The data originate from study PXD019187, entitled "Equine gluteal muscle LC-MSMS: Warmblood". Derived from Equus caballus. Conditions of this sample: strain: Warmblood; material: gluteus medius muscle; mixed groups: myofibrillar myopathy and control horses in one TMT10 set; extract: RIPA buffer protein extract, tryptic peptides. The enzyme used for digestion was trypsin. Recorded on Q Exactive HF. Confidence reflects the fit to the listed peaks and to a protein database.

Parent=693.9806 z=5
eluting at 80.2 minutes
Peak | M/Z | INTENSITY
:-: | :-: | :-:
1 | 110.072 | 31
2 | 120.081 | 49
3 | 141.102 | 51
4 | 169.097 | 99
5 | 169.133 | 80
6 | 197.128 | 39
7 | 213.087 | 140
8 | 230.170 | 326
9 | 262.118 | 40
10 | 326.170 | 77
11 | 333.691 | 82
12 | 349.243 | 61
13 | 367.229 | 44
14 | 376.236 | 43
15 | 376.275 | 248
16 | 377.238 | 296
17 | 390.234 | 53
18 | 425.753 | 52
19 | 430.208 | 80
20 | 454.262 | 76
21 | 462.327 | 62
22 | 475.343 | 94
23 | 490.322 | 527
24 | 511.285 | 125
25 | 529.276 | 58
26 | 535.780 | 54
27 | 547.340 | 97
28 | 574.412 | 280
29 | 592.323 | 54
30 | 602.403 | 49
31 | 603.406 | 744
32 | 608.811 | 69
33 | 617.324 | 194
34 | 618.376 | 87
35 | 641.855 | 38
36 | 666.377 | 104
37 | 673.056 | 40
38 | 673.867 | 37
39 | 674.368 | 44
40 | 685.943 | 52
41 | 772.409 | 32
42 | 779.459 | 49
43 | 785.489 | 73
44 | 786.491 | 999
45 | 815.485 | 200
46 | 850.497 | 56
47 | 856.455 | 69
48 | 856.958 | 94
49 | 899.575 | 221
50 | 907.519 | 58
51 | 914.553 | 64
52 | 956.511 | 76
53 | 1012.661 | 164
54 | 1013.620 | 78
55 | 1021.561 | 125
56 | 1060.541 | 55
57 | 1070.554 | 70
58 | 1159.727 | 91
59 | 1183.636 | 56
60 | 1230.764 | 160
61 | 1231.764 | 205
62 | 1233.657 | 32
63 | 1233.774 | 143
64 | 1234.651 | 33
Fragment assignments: 376.275 -> y1 +K[+229.1629] | 490.322 -> y2 +N | 547.340 -> y3 +G | 618.376 -> y4 +A | 956.511 -> y8 | 1070.554 -> y9 +N | 535.780 -> y9 2+ | 1183.636 -> y10 +I | 592.323 -> y10 2+ | 641.855 -> y11 2+ +V | 772.409 -> y13 2+ +FN | 856.455 -> y15 2+ +PA | 367.229 -> b1 +[+229.1629]-H | 666.377 -> b4 +IAD | 333.691 -> b4 2+ | 779.459 -> b5 +L | 390.234 -> b5 2+ | 850.497 -> b6 +A | 425.753 -> b6 2+ | 907.519 -> b7 +G | 454.262 -> b7 2+ | 1021.561 -> b8 +N | 511.285 -> b8 2+ | 617.324 -> b10 2+ +PD | 673.867 -> b11 2+ +L | 608.811 -> b10-NH3 2+ | 326.170 -> int. PDL | 430.208 -> int. PAFN | 529.276 -> int. PAFNV | 110.072 -> Imm-H | 120.081 -> Imm-F | 230.170 -> cleaved tag | 674.368 -> b11 2+ isotope | 856.958 -> y15 2+ isotope
Putative peptide: [+229.1629]-HIADLAGNPDLVLPVPAFNVINGGSHAGNK[+229.1629]
Estimated confidence: secure, 99%
PTMs: a TMT 6/10/11-plex tag on the N-terminus and a TMT 6/10/11-plex tag on K30
Formula: C150[13C]8H251N41[15N]2O44
Mass error: -7.7 ppm
Intensity explained: 41%
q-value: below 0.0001
From protein: Beta-enolase (ENO3, F7C959)
Location: 147-176
Taxon: Equus caballus